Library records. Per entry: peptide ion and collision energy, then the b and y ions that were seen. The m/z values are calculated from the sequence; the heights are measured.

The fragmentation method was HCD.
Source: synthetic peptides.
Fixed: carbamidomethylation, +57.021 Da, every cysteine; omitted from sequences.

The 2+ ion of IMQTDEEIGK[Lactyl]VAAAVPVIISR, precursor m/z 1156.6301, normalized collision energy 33
* 1940.070 -> 46 y(18)
* 1723.995 -> 84 y(16)
* 1594.953 -> 99 y(15)
* 1465.910 -> 239 y(14)
* 1352.826 -> 848 y(13)
* 1295.805 -> 159 y(12)
* 1095.688 -> 460 y(11)
* 996.620 -> 677 y(10)
* 925.583 -> 373 y(9)
* 854.546 -> 241 y(8)
* 847.350 -> 57 b(7)
* 783.509 -> 199 y(7)
* 684.440 -> 1000 y(6)
* 488.319 -> 61 y(4)
* 474.238 -> 76 b(4)
* 375.235 -> 140 y(3)
* 373.190 -> 95 b(3)
* 262.151 -> 95 y(2)
* 245.132 -> 37 b(2)
* 175.119 -> 277 y(1)

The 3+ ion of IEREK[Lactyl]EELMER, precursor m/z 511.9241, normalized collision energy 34
* 1135.530 -> 33 y(8)
* 1006.487 -> 37 y(7)
* 986.479 -> 271 b(7)
* 857.436 -> 265 b(6)
* 806.371 -> 225 y(6)
* 728.394 -> 219 b(5)
* 710.840 -> 1000 y(10)^2
* 677.329 -> 421 y(5)
* 646.319 -> 380 y(9)^2
* 550.285 -> 35 b(8)^2
* 548.286 -> 604 y(4)
* 528.278 -> 116 b(4)
* 493.743 -> 31 b(7)^2
* 435.202 -> 617 y(3)
* 429.222 -> 75 b(6)^2
* 399.235 -> 64 b(3)
* 364.701 -> 54 b(5)^2
* 304.162 -> 218 y(2)
* 243.134 -> 109 b(2)
* 175.119 -> 715 y(1)

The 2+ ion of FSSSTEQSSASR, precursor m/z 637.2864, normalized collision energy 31
* 1126.497 -> 93 y(11)
* 1039.465 -> 494 y(10)
* 952.433 -> 88 y(9)
* 941.385 -> 11 b(9)
* 865.401 -> 240 y(8)
* 764.353 -> 107 y(7)
* 635.311 -> 340 y(6)
* 563.752 -> 46 y(11)^2
* 520.236 -> 88 y(10)^2
* 510.219 -> 48 b(5)
* 507.252 -> 87 y(5)
* 433.204 -> 11 y(8)^2
* 420.220 -> 99 y(4)
* 333.188 -> 126 y(3)
* 262.151 -> 51 y(2)
* 235.108 -> 349 b(2)
* 175.119 -> 1000 y(1)

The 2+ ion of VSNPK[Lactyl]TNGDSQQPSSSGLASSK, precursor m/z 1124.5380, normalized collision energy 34
* 1650.757 -> 112 y(17)
* 1549.709 -> 86 y(16)
* 1435.666 -> 104 y(15)
* 1378.645 -> 41 y(14)
* 1263.618 -> 136 y(13)
* 1176.585 -> 25 y(12)
* 1031.488 -> 131 y(20)^2
* 974.466 -> 78 y(19)^2
* 920.468 -> 1000 y(10)
* 823.416 -> 47 y(9)
* 736.384 -> 94 y(8)
* 699.367 -> 27 b(6)
* 649.352 -> 107 y(7)
* 598.320 -> 29 b(5)
* 562.320 -> 151 y(6)
* 505.298 -> 56 y(5)
* 398.203 -> 35 b(4)
* 392.214 -> 227 y(4)
* 321.177 -> 192 y(3)
* 301.151 -> 58 b(3)
* 234.145 -> 110 y(2)
* 147.113 -> 62 y(1)

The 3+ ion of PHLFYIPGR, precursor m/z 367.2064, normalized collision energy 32
* 771.419 -> 76 b(6)
* 752.409 -> 1 y(6)
* 658.335 -> 370 b(5)
* 495.271 -> 122 b(4)
* 442.277 -> 25 y(4)
* 348.203 -> 92 b(3)
* 329.671 -> 7 b(5)^2
* 329.193 -> 1000 y(3)
* 248.139 -> 6 b(4)^2
* 235.119 -> 214 b(2)
* 232.140 -> 88 y(2)
* 221.642 -> 3 y(4)^2
* 175.119 -> 209 y(1)
* 165.100 -> 108 y(3)^2
* 118.063 -> 1 b(2)^2

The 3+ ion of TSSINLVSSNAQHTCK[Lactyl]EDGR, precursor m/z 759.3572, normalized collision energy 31
* 1600.738 -> 67 b(15)
* 1088.008 -> 30 y(19)^2
* 1074.543 -> 36 b(11)
* 1051.476 -> 95 b(19)^2
* 1022.966 -> 1000 b(18)^2
* 1003.505 -> 39 b(10)
* 965.452 -> 15 b(17)^2
* 944.434 -> 52 y(16)^2
* 900.931 -> 239 b(16)^2
* 830.871 -> 22 y(14)^2
* 737.821 -> 171 y(12)^2
* 715.398 -> 105 b(7)
* 676.326 -> 130 y(5)
* 616.330 -> 74 b(6)
* 537.735 -> 49 y(8)^2
* 503.246 -> 162 b(5)
* 476.210 -> 385 y(4)
* 389.203 -> 244 b(4)
* 347.167 -> 242 y(3)
* 276.119 -> 498 b(3)
* 232.140 -> 648 y(2)
* 189.087 -> 320 b(2)
* 175.119 -> 532 y(1)
* 174.087 -> 27 y(3)^2

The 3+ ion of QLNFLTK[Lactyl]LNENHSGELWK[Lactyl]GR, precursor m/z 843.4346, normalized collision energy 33
* 1611.812 -> 409 b(13)
* 1611.787 -> 409 y(13)
* 1498.703 -> 351 y(12)
* 1384.660 -> 245 y(11)
* 1255.618 -> 408 y(10)
* 1144.077 -> 137 y(18)^2
* 1141.575 -> 486 y(9)
* 1087.055 -> 98 y(17)^2
* 1013.521 -> 357 y(16)^2
* 1004.516 -> 1000 y(8)
* 956.979 -> 632 y(15)^2
* 917.484 -> 823 y(7)
* 906.455 -> 373 y(14)^2
* 860.462 -> 100 y(6)
* 806.410 -> 288 b(13)^2
* 806.397 -> 288 y(13)^2
* 749.855 -> 200 y(12)^2
* 731.420 -> 405 y(5)
* 692.834 -> 65 y(11)^2
* 618.336 -> 309 y(4)
* 616.345 -> 84 b(5)
* 571.291 -> 184 y(9)^2
* 459.246 -> 98 y(7)^2
* 432.257 -> 401 y(3)
* 356.193 -> 211 b(3)
* 242.150 -> 485 b(2)
* 232.140 -> 384 y(2)
* 175.119 -> 794 y(1)

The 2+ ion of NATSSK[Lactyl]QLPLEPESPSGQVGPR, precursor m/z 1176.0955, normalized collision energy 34
* 1562.817 -> 152 y(15)
* 1449.733 -> 1000 y(14)
* 1352.680 -> 59 y(13)
* 1239.596 -> 84 y(12)
* 1110.554 -> 746 y(11)
* 902.458 -> 86 b(8)
* 884.458 -> 148 y(9)
* 797.426 -> 124 y(8)
* 789.374 -> 71 b(7)
* 661.315 -> 30 b(6)
* 329.193 -> 28 y(3)
* 287.135 -> 27 b(3)
* 186.087 -> 59 b(2)
* 175.119 -> 29 y(1)

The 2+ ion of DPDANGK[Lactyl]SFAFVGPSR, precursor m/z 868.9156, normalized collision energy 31
* 1524.744 -> 13 y(14)
* 1409.717 -> 71 y(13)
* 1338.680 -> 312 y(12)
* 1321.606 -> 67 b(12)
* 1224.637 -> 274 y(11)
* 1222.537 -> 38 b(11)
* 1167.616 -> 165 y(10)
* 1075.469 -> 36 b(10)
* 1004.432 -> 5 b(9)
* 967.500 -> 861 y(9)
* 880.468 -> 368 y(8)
* 857.364 -> 62 b(8)
* 770.332 -> 126 b(7)
* 733.399 -> 351 y(7)
* 662.362 -> 422 y(6)
* 570.215 -> 272 b(6)
* 515.294 -> 373 y(5)
* 513.194 -> 234 b(5)
* 484.253 -> 53 y(9)^2
* 416.225 -> 1000 y(4)
* 399.151 -> 737 b(4)
* 359.204 -> 200 y(3)
* 328.114 -> 646 b(3)
* 262.151 -> 61 y(2)
* 213.087 -> 302 b(2)
* 175.119 -> 249 y(1)

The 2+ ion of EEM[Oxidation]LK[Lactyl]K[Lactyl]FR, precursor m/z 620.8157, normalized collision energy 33
* 982.539 -> 132 y(6)
* 835.504 -> 642 y(5)
* 722.420 -> 865 y(4)
* 522.303 -> 1000 y(3)
* 418.255 -> 33 y(5)^2
* 406.128 -> 89 b(3)
* 361.713 -> 30 y(4)^2
* 322.187 -> 488 y(2)
* 259.092 -> 74 b(2)
* 175.119 -> 635 y(1)

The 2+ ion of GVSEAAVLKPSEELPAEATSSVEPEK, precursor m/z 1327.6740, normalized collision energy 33
* 1799.854 -> 265 y(17)
* 1244.600 -> 294 y(12)
* 688.351 -> 171 y(6)
* 614.314 -> 359 b(7)
* 515.246 -> 621 b(6)
* 373.208 -> 1000 y(3)
* 244.129 -> 198 b(3)
* 147.113 -> 125 y(1)

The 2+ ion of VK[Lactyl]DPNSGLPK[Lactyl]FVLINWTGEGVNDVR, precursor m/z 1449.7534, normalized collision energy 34
* 1718.886 -> 185 y(15)
* 1571.818 -> 247 y(14)
* 1472.749 -> 460 y(13)
* 1359.665 -> 292 y(12)
* 1246.581 -> 927 y(11)
* 1132.538 -> 284 y(10)
* 946.459 -> 382 y(9)
* 883.452 -> 508 b(8)
* 845.411 -> 363 y(8)
* 788.390 -> 55 y(7)
* 770.368 -> 147 b(7)
* 713.346 -> 65 b(6)
* 659.347 -> 384 y(6)
* 503.257 -> 156 y(4)
* 415.219 -> 263 b(3)
* 389.214 -> 63 y(3)
* 300.192 -> 146 b(2)
* 274.187 -> 1000 y(2)
* 175.119 -> 276 y(1)